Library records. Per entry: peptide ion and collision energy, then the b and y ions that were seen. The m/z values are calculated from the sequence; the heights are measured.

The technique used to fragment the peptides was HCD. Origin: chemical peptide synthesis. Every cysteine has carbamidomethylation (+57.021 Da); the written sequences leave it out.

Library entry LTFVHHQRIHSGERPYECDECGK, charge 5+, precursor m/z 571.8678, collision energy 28
<peaks>
147.113|0.27 y(1)
204.134|0.20 y(2)
215.139|0.96 b(2)
364.165|0.29 y(3)
384.636|0.05 y(6)++
493.208|0.29 y(4)
510.280|0.05 b(8)++
608.234|0.11 y(5)
635.352|0.07 b(10)++
664.960|0.09 y(16)+++
707.646|0.52 y(17)+++
753.332|1.00 y(18)+++
768.265|0.09 y(6)
793.814|0.17 y(13)++
799.019|0.61 y(19)+++
832.042|0.24 y(20)+++
862.344|0.09 y(14)++
</peaks>

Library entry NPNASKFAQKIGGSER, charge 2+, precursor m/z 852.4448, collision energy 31
<peaks>
175.119|0.19 y(1)
212.103|0.32 b(2)
304.162|0.03 y(2)
326.146|0.16 b(3)
391.194|0.03 y(3)
397.183|0.25 b(4)
448.215|0.08 y(4)
484.215|0.14 b(5)
505.237|0.48 y(5)
546.793|0.02 y(10)++
610.841|0.06 y(11)++
612.310|0.09 b(6)
618.321|0.30 y(6)
654.357|0.14 y(12)++
689.875|0.23 y(13)++
746.416|0.24 y(7)
746.897|0.48 y(14)++
759.378|0.12 b(7)
795.423|1.00 y(15)++
830.416|0.10 b(8)
874.474|0.29 y(8)
945.511|0.53 y(9)
958.474|0.06 b(9)
1086.569|0.06 b(10)
1092.580|0.81 y(10)
1199.653|0.07 b(11)
1220.675|0.25 y(11)
1256.675|0.02 b(12)
1307.707|0.45 y(12)
1378.744|0.23 y(13)
1492.787|0.10 y(14)
1529.771|0.04 b(15)
</peaks>

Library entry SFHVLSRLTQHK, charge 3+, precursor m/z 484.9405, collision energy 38
<peaks>
147.113|0.74 y(1)
235.108|0.18 b(2)
257.143|0.09 y(4)++
284.172|0.53 y(2)
372.167|1.00 b(3)
412.230|0.05 y(3)
414.230|0.13 b(7)++
435.251|0.07 y(7)++
471.235|0.18 b(4)
491.793|0.52 y(8)++
513.278|0.12 y(4)
541.327|0.95 y(9)++
584.319|0.09 b(5)
585.325|0.05 b(10)++
609.857|0.54 y(10)++
626.362|0.07 y(5)
653.854|0.06 b(11)++
869.495|0.24 y(7)
982.579|0.70 y(8)
1041.584|0.09 b(9)
1081.648|0.28 y(9)
</peaks>

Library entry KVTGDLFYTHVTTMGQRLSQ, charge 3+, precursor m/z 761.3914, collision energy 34
<peaks>
147.076|0.56 y(1)
228.171|0.09 b(2)
234.108|0.07 y(2)
386.240|0.03 b(4)
501.267|0.06 b(5)
503.294|0.03 y(4)
581.798|0.10 b(10)++
614.351|0.05 b(6)
629.322|0.07 y(11)++
631.332|0.12 b(11)++
688.374|0.24 y(6)
761.419|1.00 b(7)
819.414|0.16 y(7)
826.411|0.04 b(15)++
834.912|0.06 y(14)++
891.454|0.09 y(15)++
920.462|0.23 y(8)
924.483|0.05 b(8)
968.491|0.05 b(17)++
977.478|0.06 y(17)++
1021.510|0.82 y(9)
1025.530|0.13 b(9)
1028.002|0.12 y(18)++
1077.536|0.09 y(19)++
1120.578|0.35 y(10)
1257.637|0.17 y(11)
1358.685|0.09 y(12)
</peaks>

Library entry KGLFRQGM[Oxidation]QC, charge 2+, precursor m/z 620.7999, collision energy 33
<peaks>
179.048|1.00 y(1)
186.124|0.16 b(2)
299.208|0.16 b(3)
307.107|0.20 y(2)
365.722|0.01 b(6)++
394.232|0.03 b(7)++
446.276|0.10 b(4)
454.142|0.05 y(3)
467.750|0.17 b(8)++
511.164|0.03 y(4)
531.779|0.36 b(9)++
556.752|0.01 y(9)++
602.377|0.19 b(5)
639.223|0.03 y(5)
730.436|0.09 b(6)
787.457|0.10 b(7)
795.324|0.13 y(6)
934.493|0.17 b(8)
942.392|0.18 y(7)
1055.476|0.11 y(8)
1062.551|0.05 b(9)
1112.498|0.36 y(9)
</peaks>

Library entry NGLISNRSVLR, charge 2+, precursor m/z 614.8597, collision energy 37
<peaks>
172.072|0.45 b(2)
175.119|1.00 y(1)
285.156|0.61 b(3)
416.243|0.08 y(7)++
472.785|0.08 y(8)++
529.327|0.08 y(9)++
557.838|0.10 y(10)++
1054.600|0.26 b(10)
</peaks>

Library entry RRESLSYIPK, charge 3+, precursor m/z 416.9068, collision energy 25
<peaks>
147.113|0.04 y(1)
157.108|0.01 b(2)++
221.630|0.01 b(3)++
244.166|0.35 y(2)
265.146|0.01 b(4)++
304.176|0.01 y(5)++
313.210|0.01 b(2)
321.688|0.01 b(5)++
357.250|0.01 y(3)
365.204|0.04 b(6)++
442.252|0.01 b(3)
446.735|0.55 b(7)++
503.277|1.00 b(8)++
520.313|0.01 y(4)
551.804|0.01 b(9)++
607.345|0.01 y(5)
729.400|0.01 b(6)
807.461|0.01 y(7)
892.464|0.05 b(7)
936.504|0.01 y(8)
</peaks>